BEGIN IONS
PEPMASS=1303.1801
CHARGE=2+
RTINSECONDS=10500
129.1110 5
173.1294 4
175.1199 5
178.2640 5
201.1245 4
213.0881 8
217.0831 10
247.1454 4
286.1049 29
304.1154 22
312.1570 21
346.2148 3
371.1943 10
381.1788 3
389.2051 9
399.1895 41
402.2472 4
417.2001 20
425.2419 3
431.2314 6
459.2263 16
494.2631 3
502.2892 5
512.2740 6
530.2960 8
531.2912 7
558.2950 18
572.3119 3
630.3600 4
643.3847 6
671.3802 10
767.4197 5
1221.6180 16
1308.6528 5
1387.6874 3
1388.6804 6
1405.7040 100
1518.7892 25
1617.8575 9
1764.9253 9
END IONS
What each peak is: int SI-CO (173.1294), y1 (175.1199), int SI (201.1245), int PD (213.0881), b2 (217.0831), int VF (247.1454), b3-H2O (286.1049), b3 (304.1154), int PDV (312.1570), int VFV (346.2148), a4 (389.2051), b4-H2O (399.1895), y3 (402.2472), b4 (417.2001), int IPDV (425.2419), int PDVF (459.2263), b5-H2O (512.2740), y4 (531.2912), int PDVFV (558.2950), y5 (630.3600), int PDVFVL (671.3802), y6 (767.4197), y11 (1221.6180), y12 (1308.6528), y13-H2O (1387.6874), y13-NH3 (1388.6804), y13 (1405.7040), y14 (1518.7892), y15 (1617.8575), y16 (1764.9253)
Proposed peptides: {"SESIIPDVFVLPSPGGGWHVELNR": 0.99}
Mods: none; Theoretical neutral mass: 2604.3336 Da; Mass error: +4.6 ppm; Explained intensity: 89%; Cleavages seen: 14 of 23; Protein match: RNA polymerase sigma-54 factor (RHE_PD00218, Q8KLB3); Location: 262-285; Organism: Rhizobium etli

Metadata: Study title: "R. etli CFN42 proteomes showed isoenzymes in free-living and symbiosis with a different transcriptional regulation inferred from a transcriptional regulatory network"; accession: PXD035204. Sample organism: Rhizobium etli CFN 42. Recorded for this sample: strain: CFN42; material: bacteroids from root nodules; setting: symbiosis with Phaseolus vulgaris; time: 18 days post-inoculation. The proteins had been digested by trypsin. Recorded with HCD fragmentation (instrument: LTQ).